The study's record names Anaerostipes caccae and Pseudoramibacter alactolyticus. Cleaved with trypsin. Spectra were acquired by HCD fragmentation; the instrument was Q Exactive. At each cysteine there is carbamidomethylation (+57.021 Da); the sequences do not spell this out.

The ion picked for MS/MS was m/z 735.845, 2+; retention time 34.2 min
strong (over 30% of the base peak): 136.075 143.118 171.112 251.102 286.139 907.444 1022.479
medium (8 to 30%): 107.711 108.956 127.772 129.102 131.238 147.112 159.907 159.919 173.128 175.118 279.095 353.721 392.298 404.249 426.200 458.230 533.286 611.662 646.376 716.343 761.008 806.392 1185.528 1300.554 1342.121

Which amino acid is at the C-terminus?
Lysine, K.

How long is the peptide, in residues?
13 residues.

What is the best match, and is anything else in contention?
- GLDYDTCLEGSLK, probability 99%

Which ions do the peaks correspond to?
- 129.102: y1-H2O+
- 136.075: Imm-Y
- 143.118: a2+
- 147.112: y1+
- 171.112: b2+
- 251.102: int. DY-CO
- 279.095: int. DY
- 286.139: b3+
- 404.249: y4+
- 533.286: y5+
- 646.376: y6+
- 806.392: y7+
- 907.444: y8+
- 1022.479: y9+
- 1185.528: y10+
- 1300.554: y11+

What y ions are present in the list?
y1, y4, y5, y6, y7, y8, y9, y10 and y11.

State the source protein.
Glutamine--fructose-6-phosphate aminotransferase [isomerizing] (glmS, E6MEZ2, Pseudoramibacter alactolyticus), residues 472 to 484.

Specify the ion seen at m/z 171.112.
The signal at m/z 171.112 is annotated b2+: the first 2 residues (GL), charge 1+.